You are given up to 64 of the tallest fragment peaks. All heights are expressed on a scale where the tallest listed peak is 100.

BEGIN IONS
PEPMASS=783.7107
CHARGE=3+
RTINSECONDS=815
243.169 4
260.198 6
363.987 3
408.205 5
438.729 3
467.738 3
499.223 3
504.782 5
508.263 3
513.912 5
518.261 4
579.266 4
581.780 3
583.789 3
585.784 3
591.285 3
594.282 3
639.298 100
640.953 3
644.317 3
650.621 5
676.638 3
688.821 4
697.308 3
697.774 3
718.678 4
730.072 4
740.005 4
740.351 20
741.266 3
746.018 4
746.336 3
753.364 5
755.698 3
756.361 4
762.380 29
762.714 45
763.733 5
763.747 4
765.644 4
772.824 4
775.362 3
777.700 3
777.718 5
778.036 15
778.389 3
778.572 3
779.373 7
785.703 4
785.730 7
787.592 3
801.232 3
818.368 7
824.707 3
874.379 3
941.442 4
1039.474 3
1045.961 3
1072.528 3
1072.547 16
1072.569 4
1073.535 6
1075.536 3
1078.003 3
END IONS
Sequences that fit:
1. ARERFSQSAEDPSSSHM(ox)GIKI (about even, 60%)
2. other (about even, 40%)
Precursor neutral mass: 2348.110 Da
Fragment assignments:
639.298 → b11^2
762.714 → parent-CH4SO^3 iso1
762.380 → parent-CH4SO^3
1072.547 → y10
778.036 → parent-NH3^3
818.368 → b15^2
260.198 → y2
777.718 → parent-H2O^3
243.169 → y2-NH3
581.780 → b10^2
594.282 → y11^2
508.263 → b9-H2O^2
585.784 → y11-NH3^2

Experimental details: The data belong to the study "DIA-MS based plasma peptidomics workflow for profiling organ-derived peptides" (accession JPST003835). The sample is from Mus musculus. Conditions of this sample: material: muscle; extract: endogenous peptide extract. Undigested sample; no protease applied. Acquisition instrument: timsTOF HT.